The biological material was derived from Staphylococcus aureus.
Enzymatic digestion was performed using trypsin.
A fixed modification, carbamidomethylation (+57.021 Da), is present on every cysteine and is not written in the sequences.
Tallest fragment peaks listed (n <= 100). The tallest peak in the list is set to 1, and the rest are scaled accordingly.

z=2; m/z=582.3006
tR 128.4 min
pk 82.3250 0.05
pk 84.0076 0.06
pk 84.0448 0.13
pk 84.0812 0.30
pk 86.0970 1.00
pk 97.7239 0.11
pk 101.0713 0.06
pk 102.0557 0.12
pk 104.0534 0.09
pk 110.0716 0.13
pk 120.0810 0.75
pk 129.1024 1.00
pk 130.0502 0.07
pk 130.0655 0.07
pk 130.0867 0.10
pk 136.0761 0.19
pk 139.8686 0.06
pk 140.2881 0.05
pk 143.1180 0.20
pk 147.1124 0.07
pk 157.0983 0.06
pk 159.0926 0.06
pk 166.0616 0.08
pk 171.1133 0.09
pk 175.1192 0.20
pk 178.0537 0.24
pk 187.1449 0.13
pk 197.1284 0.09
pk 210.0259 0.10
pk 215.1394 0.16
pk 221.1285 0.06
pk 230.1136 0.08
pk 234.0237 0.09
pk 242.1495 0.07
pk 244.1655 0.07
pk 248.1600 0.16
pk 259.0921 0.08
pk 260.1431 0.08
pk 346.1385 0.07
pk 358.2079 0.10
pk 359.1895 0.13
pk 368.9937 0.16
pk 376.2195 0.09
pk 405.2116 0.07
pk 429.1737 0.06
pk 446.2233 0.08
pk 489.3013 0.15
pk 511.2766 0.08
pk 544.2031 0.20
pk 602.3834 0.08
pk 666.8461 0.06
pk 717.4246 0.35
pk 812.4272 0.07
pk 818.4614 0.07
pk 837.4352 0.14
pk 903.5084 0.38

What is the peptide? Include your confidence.
[Gln->pyro-Glu]-QSFTDLIQTK
Chance of being right: 0.99

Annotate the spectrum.
- a1, 84.0448
- imm(K-17), 84.0812
- imm(L/I), 86.0970
- imm(Q), 101.0713
- imm(F), 120.0810
- y1-18, 129.1024
- y1-17, 130.0867
- y1, 147.1124
- y2, 248.1600
- b3, 346.1385
- y3-18, 358.2079
- y3-17, 359.1895
- y3, 376.2195
- b4-18, 429.1737
- y4, 489.3013
- b5-18, 544.2031
- y5, 602.3834
- y7, 818.4614

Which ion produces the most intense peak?
The signal at m/z 86.0970 corresponds to imm(L/I), namely the immonium ion of leucine or isoleucine.